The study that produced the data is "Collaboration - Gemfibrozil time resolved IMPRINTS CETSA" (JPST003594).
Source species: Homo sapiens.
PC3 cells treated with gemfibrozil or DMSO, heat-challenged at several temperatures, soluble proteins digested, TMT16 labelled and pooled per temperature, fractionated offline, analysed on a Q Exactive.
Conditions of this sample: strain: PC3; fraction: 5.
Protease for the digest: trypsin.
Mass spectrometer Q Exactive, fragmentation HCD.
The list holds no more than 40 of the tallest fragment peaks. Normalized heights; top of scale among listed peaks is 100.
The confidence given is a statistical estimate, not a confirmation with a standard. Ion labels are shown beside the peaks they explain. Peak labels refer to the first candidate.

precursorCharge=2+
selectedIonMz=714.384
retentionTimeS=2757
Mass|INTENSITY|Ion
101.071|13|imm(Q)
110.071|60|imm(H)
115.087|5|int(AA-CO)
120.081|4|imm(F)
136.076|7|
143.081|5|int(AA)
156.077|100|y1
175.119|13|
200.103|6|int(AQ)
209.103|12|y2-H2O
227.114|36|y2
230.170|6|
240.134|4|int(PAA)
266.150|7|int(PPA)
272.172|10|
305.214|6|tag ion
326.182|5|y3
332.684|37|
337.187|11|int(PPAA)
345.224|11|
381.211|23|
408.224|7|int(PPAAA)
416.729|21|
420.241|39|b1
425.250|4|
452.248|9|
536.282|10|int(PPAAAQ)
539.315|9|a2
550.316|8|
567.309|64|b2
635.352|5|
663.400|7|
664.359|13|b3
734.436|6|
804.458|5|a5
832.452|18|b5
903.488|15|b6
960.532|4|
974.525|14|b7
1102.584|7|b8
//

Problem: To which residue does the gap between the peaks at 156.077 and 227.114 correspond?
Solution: The residue mass of alanine (A) is 71.037, which matches the gap of 71.037.

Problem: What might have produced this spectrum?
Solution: {"(tmtpro)-DFPPAAAQVAH": "firm"}

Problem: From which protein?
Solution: Death-associated protein 1 (DAP, P51397), residues 69 to 79.